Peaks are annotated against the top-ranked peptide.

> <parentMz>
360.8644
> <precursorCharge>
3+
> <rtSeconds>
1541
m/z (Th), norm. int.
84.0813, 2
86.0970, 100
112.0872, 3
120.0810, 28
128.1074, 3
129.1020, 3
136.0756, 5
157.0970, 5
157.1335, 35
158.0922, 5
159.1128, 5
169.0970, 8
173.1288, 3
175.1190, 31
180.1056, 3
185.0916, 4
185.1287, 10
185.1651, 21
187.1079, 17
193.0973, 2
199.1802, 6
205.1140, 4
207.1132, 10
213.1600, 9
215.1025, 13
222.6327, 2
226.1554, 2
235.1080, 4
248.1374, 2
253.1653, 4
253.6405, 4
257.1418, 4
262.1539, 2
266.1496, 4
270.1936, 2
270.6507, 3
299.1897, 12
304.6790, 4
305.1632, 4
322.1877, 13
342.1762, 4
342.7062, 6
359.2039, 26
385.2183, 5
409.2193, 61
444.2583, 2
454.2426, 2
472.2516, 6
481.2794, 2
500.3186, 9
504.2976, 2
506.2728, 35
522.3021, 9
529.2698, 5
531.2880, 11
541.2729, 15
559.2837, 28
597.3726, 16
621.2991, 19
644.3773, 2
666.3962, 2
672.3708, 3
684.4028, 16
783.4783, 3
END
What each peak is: Imm-L/I at 86.0970 | y3 at 409.2193 | y1 at 175.1190 | b5 at 559.2837 | Imm-F at 120.0810 | b5-H2O at 541.2729 | y2 at 322.1877 | a5 at 531.2880 | internal SF-CO at 207.1132 | y4 at 522.3021 | b4 at 472.2516 | b3 at 385.2183 | y1-NH3 at 158.0922 | internal SF at 235.1080 | b2-NH3 at 253.1653 | y3 2+ at 205.1140 | y2-NH3 at 305.1632 | b6 at 672.3708 | Imm-R-NH3 at 112.0872 | a4 at 444.2583 | y4-H2O at 504.2976 | a6 at 644.3773 | b2 at 270.1936 | b4-H2O at 454.2426
Potential peptides:
1) LRDSSLSFR - 99%
PTMs: none | Monoisotopic mass: 1079.5724 Da | Precursor error: -0.9 ppm | Matched intensity: 51% | Cleavages seen: 7 of 8 | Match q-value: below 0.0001 | Protein's organism: Frankia alni

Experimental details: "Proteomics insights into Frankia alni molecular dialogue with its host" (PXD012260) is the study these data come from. This sample is of Frankia alni ACN14a origin. Proteins briefly run into SDS-PAGE, excised as a single band, trypsin-digested; peptides analysed by nanoLC-MS/MS on a Q Exactive HF. Sample conditions: strain: ACN14a. Proteins were digested with trypsin.